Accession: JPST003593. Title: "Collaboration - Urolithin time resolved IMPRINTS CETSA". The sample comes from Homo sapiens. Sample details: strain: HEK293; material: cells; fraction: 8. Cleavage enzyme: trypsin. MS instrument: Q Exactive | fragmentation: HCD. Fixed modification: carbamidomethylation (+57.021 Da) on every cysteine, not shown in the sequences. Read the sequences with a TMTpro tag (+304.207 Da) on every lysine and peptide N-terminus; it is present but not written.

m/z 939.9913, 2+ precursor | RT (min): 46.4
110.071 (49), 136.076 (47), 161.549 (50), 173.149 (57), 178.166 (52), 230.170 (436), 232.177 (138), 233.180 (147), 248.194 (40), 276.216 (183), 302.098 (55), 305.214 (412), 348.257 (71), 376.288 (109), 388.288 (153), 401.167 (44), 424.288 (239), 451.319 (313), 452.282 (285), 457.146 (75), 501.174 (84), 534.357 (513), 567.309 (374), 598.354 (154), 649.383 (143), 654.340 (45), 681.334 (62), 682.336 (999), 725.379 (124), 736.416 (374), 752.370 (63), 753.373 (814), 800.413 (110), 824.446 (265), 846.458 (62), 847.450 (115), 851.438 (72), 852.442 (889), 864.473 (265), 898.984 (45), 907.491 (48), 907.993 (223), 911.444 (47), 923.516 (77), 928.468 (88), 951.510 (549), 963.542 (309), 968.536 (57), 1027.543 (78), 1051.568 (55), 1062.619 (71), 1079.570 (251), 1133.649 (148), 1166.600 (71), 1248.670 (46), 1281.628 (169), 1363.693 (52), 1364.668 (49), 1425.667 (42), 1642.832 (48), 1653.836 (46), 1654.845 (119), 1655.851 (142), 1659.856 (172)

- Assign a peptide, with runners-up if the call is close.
  FDDAVVQSDM[Oxidation]K - 99%

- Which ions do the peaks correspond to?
  302.10 internal DDA
305.21 tag ion
401.17 internal DDAV
424.29 a1
451.32 y1
452.28 b1
534.36 y2-CH4SO
567.31 b2
598.35 y2
649.38 y3-CH4SO
654.34 a3
682.34 b3
725.38 a4
736.42 y4-CH4SO
753.37 b4
800.41 y4
824.45 a5
852.44 b5
864.47 y5-CH4SO
907.99 p-CH4SO^2+
911.44 y5-NH3
923.52 a6
928.47 y5
951.51 b6
963.54 y6-CH4SO
1027.54 y6
1051.57 a7
1079.57 b7
1133.65 y8-CH4SO
1166.60 b8
1248.67 y9-CH4SO
1281.63 b9
1363.69 y10-CH4SO
1364.67 b10-CH4SO

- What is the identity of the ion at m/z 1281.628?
  mz=1281.628; ion=b9; description=the first 9 residues (FDDAVVQSD), charge 1+

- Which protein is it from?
  Heat shock cognate 71 kDa protein (HSPA8, P11142), residues 78 to 88.